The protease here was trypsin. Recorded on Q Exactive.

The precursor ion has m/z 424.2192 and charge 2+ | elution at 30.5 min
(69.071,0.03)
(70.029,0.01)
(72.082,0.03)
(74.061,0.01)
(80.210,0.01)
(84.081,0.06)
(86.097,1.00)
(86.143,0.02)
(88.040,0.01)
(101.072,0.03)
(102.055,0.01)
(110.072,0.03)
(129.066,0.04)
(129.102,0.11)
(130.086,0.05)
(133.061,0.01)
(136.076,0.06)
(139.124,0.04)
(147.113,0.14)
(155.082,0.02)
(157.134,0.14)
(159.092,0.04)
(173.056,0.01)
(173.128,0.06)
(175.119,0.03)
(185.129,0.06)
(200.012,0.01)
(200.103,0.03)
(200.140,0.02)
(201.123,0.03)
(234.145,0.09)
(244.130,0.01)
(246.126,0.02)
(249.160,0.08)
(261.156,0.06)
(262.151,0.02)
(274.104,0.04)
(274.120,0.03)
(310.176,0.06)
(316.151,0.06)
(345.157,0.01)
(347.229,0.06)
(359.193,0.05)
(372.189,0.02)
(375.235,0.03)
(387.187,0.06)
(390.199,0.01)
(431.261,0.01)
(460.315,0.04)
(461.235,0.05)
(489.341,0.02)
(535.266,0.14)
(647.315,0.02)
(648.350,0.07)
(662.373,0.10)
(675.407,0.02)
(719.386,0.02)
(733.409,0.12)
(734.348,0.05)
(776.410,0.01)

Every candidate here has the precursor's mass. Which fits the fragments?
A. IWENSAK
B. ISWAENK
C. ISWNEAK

Result: B, ISWAENK.

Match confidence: firm, 99%
Matched peaks: 147.113 y1, 261.156 y2, 390.199 y3, 461.235 y4, 647.315 y5, 734.348 y6, 201.123 b2, 129.102 y1-H2O, 130.086 y1-NH3, 244.130 y2-NH3, 372.189 y3-H2O, 173.128 a2, 246.126 internal SW-CO, 274.120 internal SW, 345.157 internal SWA, 84.081 Imm-K-NH3, 86.097 Imm-L/I, 102.055 Imm-E, 159.092 Imm-W
Another precursor seems to contribute: IASDIISK (2+, m/z 423.75): 185.129 b2, 234.145 y2, 347.229 y3, 387.187 b4, 460.315 y4, 662.373 y6, 733.409 y7